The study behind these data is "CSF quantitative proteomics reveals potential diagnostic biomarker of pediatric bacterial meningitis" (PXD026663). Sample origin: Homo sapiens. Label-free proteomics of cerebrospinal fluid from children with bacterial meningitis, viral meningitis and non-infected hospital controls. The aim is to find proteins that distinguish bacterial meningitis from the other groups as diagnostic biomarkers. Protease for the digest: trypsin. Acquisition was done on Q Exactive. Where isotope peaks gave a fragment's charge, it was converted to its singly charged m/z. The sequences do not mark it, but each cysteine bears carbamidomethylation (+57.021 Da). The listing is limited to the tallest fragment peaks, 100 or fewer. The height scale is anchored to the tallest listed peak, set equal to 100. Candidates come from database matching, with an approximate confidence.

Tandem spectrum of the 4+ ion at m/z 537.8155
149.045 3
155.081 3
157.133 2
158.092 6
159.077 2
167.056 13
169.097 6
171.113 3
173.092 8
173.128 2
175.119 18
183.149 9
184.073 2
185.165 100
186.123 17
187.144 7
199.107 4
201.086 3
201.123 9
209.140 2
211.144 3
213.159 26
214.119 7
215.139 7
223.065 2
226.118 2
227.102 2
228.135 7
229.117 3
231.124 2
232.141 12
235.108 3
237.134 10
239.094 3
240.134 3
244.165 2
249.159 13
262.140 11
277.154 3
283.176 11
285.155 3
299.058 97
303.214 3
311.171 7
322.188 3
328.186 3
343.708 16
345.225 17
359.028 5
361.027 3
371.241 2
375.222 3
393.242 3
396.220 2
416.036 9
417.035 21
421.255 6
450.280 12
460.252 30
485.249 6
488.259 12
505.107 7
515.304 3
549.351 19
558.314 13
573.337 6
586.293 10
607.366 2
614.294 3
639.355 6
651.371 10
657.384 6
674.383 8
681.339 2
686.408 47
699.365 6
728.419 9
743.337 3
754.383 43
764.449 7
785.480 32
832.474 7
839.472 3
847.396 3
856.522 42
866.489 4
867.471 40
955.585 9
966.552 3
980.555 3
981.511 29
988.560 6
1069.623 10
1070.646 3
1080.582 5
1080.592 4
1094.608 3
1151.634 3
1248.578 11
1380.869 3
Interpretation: VLDAVRGSPAINVAVHVFRK (confident)
Mods: none | Theoretical neutral mass: 2147.2327 Da | Precursor mass error: +0.1 ppm | Matched intensity: 31% | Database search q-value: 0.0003 | Protein: Transthyretin (TTR, P02766) | Residues: 36-55 | Precursor neutral mass: 2147.233 Da | Order taken from the database: V1-L2, A4-I11, R19-K20
Annotation:
- 185.165: a2
- 213.159: b2
- 285.155: internal NVA
- 303.214: y2
- 328.186: b3
- 343.708: y5(2+)
- 393.242: y6(2+)
- 450.280: y3
- 549.351: y4
- 686.408: y5
- 785.480: y6
- 856.522: y7
- 955.585: y8
- 1069.623: y9